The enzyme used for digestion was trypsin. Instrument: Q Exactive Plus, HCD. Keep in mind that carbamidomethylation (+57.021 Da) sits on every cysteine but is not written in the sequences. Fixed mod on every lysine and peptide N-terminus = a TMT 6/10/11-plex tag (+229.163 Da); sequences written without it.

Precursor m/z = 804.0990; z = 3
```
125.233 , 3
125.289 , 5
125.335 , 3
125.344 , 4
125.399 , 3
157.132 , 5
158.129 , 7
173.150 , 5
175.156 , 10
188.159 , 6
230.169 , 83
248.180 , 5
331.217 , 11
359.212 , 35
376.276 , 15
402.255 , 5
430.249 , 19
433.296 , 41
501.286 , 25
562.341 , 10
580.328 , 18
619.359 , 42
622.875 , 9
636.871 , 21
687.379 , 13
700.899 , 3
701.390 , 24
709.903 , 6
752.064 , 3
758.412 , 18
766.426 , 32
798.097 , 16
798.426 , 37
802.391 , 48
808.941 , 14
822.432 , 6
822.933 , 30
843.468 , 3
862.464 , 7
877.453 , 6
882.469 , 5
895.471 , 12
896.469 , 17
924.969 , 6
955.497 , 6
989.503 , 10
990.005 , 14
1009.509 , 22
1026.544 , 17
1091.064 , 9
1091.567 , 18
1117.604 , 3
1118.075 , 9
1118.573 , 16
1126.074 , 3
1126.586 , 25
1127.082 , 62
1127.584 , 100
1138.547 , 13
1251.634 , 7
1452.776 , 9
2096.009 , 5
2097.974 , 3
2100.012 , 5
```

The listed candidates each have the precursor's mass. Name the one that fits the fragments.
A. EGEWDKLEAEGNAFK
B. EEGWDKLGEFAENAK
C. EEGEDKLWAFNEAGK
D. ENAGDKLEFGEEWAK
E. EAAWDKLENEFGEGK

E, EAAWDKLENEFGEGK. The counts of b and y ions that match are 3 for A, 4 for B, 5 for C, 3 for D and 24 for E.

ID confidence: 99%
Assignments:
tag ion: 230.169
a1+: 331.217
b1+: 359.212
y1+: 376.276
a2+: 402.255
b2+: 430.249
y2+: 433.296
b3+: 501.286
y3+: 562.341
b6++: 580.328
y4+: 619.359
b7++: 636.871
b8++: 701.390
b9++: 758.412
y5+: 766.426
parent-H2O+++: 798.097
parent-NH3+++: 798.426
b5+: 802.391
b10++: 822.933
y11++: 862.464
y6-H2O+: 877.453
y6+: 895.471
b11++: 896.469
b12++: 924.969
y12++: 955.497
b13++: 989.503
b13++ iso1: 990.005
y7+: 1009.509
y14++: 1026.544
y8+: 1138.547
y9+: 1251.634